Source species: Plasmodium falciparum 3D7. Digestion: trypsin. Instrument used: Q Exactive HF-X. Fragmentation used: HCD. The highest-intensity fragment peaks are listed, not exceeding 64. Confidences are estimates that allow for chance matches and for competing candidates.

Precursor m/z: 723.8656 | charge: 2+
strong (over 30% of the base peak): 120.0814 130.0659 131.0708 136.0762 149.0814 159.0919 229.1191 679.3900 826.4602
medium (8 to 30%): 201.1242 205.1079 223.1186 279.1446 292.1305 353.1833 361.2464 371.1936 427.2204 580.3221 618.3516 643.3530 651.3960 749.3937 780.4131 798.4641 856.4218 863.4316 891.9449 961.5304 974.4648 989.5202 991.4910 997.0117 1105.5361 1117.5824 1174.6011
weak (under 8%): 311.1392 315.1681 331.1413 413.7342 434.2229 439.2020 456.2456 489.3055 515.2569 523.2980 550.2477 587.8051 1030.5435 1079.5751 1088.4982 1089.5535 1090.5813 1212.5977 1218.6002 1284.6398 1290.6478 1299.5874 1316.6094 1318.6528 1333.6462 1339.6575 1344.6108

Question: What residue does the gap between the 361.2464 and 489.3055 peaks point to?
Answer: The distance between the peaks is 128.0591, which fits the residue mass of glutamine (Q), 128.0586.

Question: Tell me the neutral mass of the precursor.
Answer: Computed: 1445.717 Da. Method: (m/z − 1.00728) × 2.

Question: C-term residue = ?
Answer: Lysine (K)

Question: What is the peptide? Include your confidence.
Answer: IDLNQNMEQTLK
Est. probability: 99%

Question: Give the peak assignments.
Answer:
* 201.1242 = a2
* 229.1191 = b2
* 361.2464 = y3
* 456.2456 = b4
* 489.3055 = y4
* 618.3516 = y5
* 749.3937 = y6
* 863.4316 = y7
* 974.4648 = y8-NH3
* 991.4910 = y8
* 1088.4982 = y9-NH3
* 1105.5361 = y9
* 1316.6094 = y11-NH3
* 1333.6462 = y11

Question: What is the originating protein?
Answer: Fumarate hydratase (PF3D7_0927300, Q8I2N6), residues 500 to 511.